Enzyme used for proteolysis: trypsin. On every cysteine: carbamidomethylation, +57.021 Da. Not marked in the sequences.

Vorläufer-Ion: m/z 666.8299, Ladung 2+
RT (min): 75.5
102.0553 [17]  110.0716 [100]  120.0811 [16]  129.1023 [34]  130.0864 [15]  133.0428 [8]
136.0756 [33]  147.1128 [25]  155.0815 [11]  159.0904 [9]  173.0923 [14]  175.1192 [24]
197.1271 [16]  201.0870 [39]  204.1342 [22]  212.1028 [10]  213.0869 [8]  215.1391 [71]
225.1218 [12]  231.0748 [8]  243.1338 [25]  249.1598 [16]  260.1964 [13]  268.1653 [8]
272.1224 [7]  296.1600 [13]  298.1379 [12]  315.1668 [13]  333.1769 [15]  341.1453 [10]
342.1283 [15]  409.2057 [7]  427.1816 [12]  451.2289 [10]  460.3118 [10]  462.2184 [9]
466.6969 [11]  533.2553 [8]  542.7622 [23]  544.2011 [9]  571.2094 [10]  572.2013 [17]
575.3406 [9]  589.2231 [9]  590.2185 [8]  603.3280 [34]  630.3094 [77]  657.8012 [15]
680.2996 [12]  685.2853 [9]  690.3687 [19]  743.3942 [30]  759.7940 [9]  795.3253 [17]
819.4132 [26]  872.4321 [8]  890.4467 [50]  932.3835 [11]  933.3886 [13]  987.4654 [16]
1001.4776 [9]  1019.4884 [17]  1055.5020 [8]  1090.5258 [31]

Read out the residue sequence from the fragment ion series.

The precursor at m/z 666.8299, charge 2+, has a neutral mass of 1331.645 Da.

From a start of water plus a proton (19.018), the y ions read from the C-terminal end:
y1 147.1128: +128.0950 = K
y2 260.1964: +113.0836 = L/I
y4 460.3118: +200.1154 = possibly L/I + S, or T + V (order not shown)
y5 575.3406: +115.0288 = D
y6 690.3687: +115.0281 = D
y7 819.4132: +129.0445 = possibly E
y8 890.4467: +71.0335 = A
y9 1019.4884: +129.0417 = E
y10 1090.5258: +71.0374 = A
Step from the final y ion to the whole peptide (MH+): 242.13 = possibly E + L/I, or K + N (order not shown)

Combined: [242.13 Da]AEA[129.0445 Da]DD[200.1154 Da]LK. These steps give only the mass of each gap. Read L as L or I.

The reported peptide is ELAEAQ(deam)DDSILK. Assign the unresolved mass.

EL accounts for the 242.13 gap (calc. 242.127).
Q(deam) accounts for the 129.0445 gap (calc. 129.043).
SI accounts for the 200.1154 gap (calc. 200.116).
The whole peptide comes to 1331.646 Da, against 1331.645 measured.

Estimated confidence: 99%
Peak identities:
  215.14 a_2
  890.45 y_8
  129.10 y_1-H2O
  1090.53 y_10
  819.41 y_7
  147.11 y_1
  243.13 b_2
  690.37 y_6
  1019.49 y_9
  102.06 a_1
  130.09 y_1-NH3
  260.20 y_2
  296.16 b_3-H2O
  225.12 b_2-H2O
  460.31 y_4
  1001.48 y_9-H2O
  575.34 y_5
  872.43 y_8-H2O
  272.12 internal AEA